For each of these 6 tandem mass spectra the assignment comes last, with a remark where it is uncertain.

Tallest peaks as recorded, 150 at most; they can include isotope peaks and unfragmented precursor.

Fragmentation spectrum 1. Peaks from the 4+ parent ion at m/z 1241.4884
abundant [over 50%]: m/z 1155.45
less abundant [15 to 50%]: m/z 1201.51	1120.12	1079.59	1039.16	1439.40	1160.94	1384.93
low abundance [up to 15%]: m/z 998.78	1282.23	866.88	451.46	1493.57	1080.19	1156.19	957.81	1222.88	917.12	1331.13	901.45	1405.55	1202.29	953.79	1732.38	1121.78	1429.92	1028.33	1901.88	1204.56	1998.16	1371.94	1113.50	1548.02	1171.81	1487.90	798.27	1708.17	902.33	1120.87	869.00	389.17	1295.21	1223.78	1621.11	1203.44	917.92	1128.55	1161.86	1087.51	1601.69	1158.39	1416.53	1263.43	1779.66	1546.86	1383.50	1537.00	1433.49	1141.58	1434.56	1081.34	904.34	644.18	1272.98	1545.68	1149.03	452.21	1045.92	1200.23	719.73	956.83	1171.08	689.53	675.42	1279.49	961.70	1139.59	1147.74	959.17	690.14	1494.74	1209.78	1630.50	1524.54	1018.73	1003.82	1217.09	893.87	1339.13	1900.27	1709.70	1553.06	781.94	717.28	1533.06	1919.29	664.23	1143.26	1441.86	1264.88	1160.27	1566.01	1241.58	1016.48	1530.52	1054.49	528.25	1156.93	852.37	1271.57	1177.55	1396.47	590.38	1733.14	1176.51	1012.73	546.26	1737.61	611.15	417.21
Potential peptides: none found

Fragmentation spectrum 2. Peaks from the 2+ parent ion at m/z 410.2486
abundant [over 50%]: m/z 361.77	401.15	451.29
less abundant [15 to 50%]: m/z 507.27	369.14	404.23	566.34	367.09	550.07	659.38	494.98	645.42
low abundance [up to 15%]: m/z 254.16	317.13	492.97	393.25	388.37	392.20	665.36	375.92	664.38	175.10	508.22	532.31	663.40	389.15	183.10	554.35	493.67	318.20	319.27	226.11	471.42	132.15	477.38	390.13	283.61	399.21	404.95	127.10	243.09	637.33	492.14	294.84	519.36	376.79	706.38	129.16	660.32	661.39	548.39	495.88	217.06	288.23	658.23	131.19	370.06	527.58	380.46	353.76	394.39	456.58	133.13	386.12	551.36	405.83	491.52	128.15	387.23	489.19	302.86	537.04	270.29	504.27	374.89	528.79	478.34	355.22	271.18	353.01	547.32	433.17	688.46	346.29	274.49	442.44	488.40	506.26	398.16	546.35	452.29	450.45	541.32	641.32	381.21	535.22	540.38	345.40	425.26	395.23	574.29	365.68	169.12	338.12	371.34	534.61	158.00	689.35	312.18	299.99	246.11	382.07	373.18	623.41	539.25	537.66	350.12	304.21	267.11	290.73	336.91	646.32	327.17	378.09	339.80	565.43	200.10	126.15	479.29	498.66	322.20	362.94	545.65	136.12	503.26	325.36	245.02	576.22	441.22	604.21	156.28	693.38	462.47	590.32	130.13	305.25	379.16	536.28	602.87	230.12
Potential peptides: none found

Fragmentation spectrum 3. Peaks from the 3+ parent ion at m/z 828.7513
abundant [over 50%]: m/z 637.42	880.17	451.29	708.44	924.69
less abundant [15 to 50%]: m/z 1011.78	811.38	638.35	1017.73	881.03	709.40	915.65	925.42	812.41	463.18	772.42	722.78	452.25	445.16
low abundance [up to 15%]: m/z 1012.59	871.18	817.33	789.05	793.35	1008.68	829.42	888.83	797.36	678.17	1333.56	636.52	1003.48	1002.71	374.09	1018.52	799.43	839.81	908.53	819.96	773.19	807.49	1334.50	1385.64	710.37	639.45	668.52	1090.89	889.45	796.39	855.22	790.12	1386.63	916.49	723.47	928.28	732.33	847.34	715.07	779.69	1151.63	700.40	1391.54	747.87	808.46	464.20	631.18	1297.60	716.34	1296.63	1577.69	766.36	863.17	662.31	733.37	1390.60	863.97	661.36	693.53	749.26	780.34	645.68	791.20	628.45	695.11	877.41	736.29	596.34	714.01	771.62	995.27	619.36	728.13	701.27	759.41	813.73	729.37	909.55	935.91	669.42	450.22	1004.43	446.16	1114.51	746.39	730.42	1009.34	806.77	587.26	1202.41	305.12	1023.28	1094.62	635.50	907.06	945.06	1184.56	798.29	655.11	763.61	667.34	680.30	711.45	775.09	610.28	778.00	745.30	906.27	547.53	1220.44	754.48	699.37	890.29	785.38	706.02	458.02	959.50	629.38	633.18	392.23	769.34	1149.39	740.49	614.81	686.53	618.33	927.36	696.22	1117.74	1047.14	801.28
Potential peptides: no confident match

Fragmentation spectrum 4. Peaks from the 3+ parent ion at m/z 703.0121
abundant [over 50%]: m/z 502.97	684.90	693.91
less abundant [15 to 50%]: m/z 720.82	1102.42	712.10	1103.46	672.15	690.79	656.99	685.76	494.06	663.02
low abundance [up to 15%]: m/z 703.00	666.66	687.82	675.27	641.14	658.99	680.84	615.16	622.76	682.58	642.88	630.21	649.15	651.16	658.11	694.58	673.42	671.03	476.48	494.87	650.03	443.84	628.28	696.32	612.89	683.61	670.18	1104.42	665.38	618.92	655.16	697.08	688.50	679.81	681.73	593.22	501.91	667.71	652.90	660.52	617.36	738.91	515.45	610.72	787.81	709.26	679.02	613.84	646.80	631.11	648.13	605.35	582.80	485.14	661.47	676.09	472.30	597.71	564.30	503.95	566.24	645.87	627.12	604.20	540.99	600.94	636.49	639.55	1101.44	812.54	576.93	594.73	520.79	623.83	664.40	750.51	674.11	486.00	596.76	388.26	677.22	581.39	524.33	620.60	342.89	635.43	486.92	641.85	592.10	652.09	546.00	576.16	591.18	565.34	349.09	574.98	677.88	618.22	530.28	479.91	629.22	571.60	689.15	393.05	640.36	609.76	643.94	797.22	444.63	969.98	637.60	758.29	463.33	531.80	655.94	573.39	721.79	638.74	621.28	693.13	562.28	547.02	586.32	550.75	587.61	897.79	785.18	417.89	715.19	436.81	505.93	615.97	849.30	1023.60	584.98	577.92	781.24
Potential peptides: none found

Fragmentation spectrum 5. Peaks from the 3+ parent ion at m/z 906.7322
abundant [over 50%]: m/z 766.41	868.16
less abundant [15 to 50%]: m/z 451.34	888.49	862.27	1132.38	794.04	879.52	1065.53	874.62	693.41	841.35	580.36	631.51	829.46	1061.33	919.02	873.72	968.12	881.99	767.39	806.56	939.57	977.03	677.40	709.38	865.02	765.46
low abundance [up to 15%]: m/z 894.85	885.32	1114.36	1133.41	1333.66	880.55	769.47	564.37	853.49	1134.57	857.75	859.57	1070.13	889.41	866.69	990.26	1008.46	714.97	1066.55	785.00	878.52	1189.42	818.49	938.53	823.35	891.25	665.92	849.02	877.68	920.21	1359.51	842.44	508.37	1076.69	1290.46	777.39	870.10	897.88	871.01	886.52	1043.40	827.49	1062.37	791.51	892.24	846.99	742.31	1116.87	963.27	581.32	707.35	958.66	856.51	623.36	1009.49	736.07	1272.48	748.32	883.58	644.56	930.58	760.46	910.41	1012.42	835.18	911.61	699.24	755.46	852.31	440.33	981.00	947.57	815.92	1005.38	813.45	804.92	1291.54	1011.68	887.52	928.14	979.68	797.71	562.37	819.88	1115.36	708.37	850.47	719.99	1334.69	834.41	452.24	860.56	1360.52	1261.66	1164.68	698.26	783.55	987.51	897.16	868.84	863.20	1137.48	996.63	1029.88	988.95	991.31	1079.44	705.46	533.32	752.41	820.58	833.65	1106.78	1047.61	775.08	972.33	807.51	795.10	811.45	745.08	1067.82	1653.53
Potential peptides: none found

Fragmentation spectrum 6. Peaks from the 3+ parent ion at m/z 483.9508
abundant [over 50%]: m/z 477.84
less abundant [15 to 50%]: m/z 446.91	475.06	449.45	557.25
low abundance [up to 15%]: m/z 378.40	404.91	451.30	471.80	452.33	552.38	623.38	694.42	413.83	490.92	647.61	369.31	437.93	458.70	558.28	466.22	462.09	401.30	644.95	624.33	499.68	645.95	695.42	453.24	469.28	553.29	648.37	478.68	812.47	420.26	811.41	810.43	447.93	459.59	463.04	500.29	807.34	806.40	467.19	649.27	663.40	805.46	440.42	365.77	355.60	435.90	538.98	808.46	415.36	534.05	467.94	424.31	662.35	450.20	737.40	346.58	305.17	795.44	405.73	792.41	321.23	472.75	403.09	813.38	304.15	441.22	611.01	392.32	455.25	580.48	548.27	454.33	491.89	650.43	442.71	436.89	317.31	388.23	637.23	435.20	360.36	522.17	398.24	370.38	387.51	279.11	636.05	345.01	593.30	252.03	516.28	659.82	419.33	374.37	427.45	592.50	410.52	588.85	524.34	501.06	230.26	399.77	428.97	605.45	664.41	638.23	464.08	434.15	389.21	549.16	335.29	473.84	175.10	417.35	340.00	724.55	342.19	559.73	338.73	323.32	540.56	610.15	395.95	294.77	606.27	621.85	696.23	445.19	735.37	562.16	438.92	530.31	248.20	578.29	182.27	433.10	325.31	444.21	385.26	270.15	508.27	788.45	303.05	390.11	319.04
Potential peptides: no reliable match

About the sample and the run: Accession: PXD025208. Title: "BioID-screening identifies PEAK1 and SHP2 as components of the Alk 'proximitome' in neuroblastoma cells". This one is from Homo sapiens. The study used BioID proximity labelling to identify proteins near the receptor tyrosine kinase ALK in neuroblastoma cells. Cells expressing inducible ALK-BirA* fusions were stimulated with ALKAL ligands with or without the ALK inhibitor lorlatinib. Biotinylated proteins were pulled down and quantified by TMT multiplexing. Streptavidin pull-down of biotinylated proteins, on-bead LysC/trypsin digestion, TMTpro 16-plex labelling, high-pH reversed-phase fractionation into 5 fractions; nanoLC C18 on Orbitrap Fusion Lumos, SPS-MS3 reporter quantitation. Recorded for this sample: strain: neuroblastoma cell line expressing inducible ALK-BirA*; material: cells; extract: streptavidin pull-down of biotinylated proteins. The protein sample was treated with trypsin for digestion. The spectra come from Orbitrap Fusion Lumos, and fragmentation was by CID. Expect fragment mass errors of up to 0.5 m/z.